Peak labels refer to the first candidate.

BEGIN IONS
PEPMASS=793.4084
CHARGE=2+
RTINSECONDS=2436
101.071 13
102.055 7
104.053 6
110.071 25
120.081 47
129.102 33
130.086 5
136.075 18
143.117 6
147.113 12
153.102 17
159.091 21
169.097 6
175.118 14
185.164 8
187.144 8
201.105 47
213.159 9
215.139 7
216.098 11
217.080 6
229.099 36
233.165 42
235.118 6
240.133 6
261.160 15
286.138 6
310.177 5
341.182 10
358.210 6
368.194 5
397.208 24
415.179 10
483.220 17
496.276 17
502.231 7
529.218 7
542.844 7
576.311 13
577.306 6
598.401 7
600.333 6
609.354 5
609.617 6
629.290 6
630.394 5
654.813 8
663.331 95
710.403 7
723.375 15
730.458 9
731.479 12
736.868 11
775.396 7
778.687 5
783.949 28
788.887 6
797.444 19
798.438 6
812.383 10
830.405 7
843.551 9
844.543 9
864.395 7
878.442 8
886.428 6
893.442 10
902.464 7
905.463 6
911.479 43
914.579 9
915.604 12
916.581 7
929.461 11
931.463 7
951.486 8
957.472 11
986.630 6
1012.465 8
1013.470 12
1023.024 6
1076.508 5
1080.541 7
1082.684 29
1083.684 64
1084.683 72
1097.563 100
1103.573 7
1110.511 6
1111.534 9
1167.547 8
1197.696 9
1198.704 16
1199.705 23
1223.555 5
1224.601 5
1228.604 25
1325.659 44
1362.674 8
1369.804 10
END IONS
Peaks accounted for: y1 147.113, y2 310.177, y3 397.208, y4 496.276, y5 609.354, y6 710.403, y7 797.444, y8 911.479, y9 1097.563, y10 1228.604, y11 1325.659, y11^2 663.331, y12^2 736.868, b2 261.160, b3 358.210, y1-18 129.102, y1-17 130.086, y9-17 1080.541, y11-17^2 654.813, a2 233.165, int(PMW) 415.179, M immonium 104.053, F immonium 120.081, Y immonium 136.075, W immonium 159.091
Leading candidate: IFPMWNSTIVSYK (confidence 99%)
Chemical formula: C76H112N16O19S | Calculated mass: 1584.8010 Da | Precursor mass error: +0.8 ppm | Intensity explained: 42% | Source protein: Thioredoxin reductase (Amuc_1269, B2URK9) | Protein positions: 195-207 | Organism: Akkermansia muciniphila | Observed mass: 1584.802 Da

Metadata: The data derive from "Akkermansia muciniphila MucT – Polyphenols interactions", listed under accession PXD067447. The sample is from Akkermansia muciniphila ATCC BAA-835. Experimental condition: strain: MucT (ATCC BAA-835); material: cells; medium: basal medium; treatment: vehicle control; time: 12 h. Protease used: trypsin. Instrument: Orbitrap Exploris 480, HCD.